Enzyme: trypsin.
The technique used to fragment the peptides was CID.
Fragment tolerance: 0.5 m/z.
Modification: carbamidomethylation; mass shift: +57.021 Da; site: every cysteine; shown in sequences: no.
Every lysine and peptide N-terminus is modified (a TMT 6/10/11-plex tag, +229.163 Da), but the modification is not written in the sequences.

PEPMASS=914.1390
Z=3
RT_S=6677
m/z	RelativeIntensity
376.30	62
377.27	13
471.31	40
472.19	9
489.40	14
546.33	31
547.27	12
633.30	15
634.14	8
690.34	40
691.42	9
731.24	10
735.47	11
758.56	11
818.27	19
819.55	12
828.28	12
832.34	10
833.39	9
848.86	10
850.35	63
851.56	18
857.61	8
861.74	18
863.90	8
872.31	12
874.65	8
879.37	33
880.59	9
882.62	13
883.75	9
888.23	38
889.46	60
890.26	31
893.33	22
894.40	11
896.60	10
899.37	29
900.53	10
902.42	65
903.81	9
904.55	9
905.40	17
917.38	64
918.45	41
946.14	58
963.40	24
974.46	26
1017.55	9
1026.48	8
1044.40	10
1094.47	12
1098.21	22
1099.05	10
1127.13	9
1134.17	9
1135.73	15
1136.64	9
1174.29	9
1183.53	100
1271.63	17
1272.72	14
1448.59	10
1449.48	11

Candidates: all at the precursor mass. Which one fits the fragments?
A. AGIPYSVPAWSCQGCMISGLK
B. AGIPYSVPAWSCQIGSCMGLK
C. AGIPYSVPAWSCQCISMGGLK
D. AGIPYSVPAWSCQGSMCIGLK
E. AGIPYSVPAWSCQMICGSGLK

E

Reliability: almost certain, 99%
Annotated peaks: y1 = 376.30 | y1 13C = 377.27 | b3 = 471.31 | b3 13C = 472.19 | y2 = 489.40 | y3 = 546.33 | y3 13C = 547.27 | y4 = 633.30 | y4 13C = 634.14 | y5 = 690.34 | y5 13C = 691.42 | b5 = 731.24 | y11^2 = 735.47 | b6 = 818.27 | y12^2 = 828.28 | y6-H2O = 832.34 | y6 = 850.35 | y13^2 = 863.90 | b14^2 = 889.46 | b7-H2O = 899.37 | b7-H2O 13C = 900.53 | b7 = 917.38 | b7 13C = 918.45 | b15^2 = 946.14 | y7 = 963.40 | y8 = 1094.47 | b18^2 = 1098.21 | y18^2 = 1135.73 | b10 = 1271.63 | b10 13C = 1272.72